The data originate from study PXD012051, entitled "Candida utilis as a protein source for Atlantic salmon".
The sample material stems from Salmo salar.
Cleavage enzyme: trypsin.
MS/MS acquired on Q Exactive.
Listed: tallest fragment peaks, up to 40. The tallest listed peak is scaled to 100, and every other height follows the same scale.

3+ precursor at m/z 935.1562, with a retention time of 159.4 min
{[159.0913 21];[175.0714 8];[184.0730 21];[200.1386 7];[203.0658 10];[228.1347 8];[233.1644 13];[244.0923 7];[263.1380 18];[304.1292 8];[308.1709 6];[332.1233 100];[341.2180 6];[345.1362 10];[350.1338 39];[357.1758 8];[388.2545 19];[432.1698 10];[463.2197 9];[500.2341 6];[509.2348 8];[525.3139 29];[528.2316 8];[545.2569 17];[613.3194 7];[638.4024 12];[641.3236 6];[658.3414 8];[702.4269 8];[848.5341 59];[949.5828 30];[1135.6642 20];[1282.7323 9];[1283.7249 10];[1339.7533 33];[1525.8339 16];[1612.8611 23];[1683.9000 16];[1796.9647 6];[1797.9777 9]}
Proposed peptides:
- DSFISTENLLASWGFWTPLLHGLAK 99%
Mods: none
Molecular formula: C133H195N31O36
Calculated monoisotopic mass: 2802.4381 Da
Precursor mass error: +3.1 ppm
Matched intensity: 79%
Backbone bonds with an ion: 15 of 24
Protein match: GDH/6PGL endoplasmic bifunctional protein (LOC106582765, A0A1S3P282)
Residues: 475-499
Protein's organism: Salmo salar
Observed mass: 2802.447 Da
Labelled peaks:
- 159.0913: immonium W
- 175.0714: a2+
- 200.1386: y2-H2O+
- 203.0658: b2+
- 228.1347: int. NL
- 244.0923: int. EN
- 308.1709: int. LHG
- 332.1233: b3-H2O+
- 341.2180: int. NLL
- 350.1338: b3+
- 357.1758: int. ENL
- 388.2545: y4+
- 432.1698: int. STEN
- 463.2197: b4+
- 525.3139: y5+
- 638.4024: y6+
- 848.5341: y8+
- 949.5828: y9+
- 1135.6642: y10+
- 1282.7323: y11+
- 1283.7249: y11+ iso1
- 1339.7533: y12+
- 1525.8339: y13+
- 1612.8611: y14+
- 1683.9000: y15+
- 1796.9647: y16+
- 1797.9777: y16+ iso1